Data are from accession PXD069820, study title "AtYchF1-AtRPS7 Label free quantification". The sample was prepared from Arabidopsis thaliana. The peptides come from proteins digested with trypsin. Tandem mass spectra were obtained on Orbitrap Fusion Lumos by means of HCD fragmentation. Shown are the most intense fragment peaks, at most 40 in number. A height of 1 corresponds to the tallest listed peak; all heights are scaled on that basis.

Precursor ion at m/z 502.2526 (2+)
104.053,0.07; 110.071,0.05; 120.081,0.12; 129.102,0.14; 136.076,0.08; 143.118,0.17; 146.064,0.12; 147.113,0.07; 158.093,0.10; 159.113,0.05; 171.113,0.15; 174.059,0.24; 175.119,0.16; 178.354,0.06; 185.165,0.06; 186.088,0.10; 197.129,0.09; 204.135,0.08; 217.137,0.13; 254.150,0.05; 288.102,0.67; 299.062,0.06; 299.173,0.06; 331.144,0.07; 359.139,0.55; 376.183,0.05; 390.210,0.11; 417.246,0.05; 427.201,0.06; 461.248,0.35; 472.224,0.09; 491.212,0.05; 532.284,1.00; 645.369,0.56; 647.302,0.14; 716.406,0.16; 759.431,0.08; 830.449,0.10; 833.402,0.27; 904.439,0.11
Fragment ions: 175.119 is y1 +R, 390.210 is y3 +TN, 461.248 is y4 +A, 532.284 is y5 +A, 645.369 is y6 +L, 716.406 is y7 +A, 830.449 is y8 +N, 174.059 is b1 +[+42.0106]-M, 288.102 is b2 +N, 359.139 is b3 +A, 472.224 is b4 +L, 158.093 is y1-NH3, 146.064 is a1, 331.144 is a3, 186.088 is int. NA, 299.173 is int. NAL, 104.053 is immonium M
Proposed peptides:
- [+42.0106]-MNALAATNR [secure, 99%]
Monoisotopic mass: 1002.4917 Da
Precursor error: -1.0 ppm
Intensity explained: 67%
Cleavages seen: 7 of 8
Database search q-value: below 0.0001
Order not fixed by the main ion series: T7-N8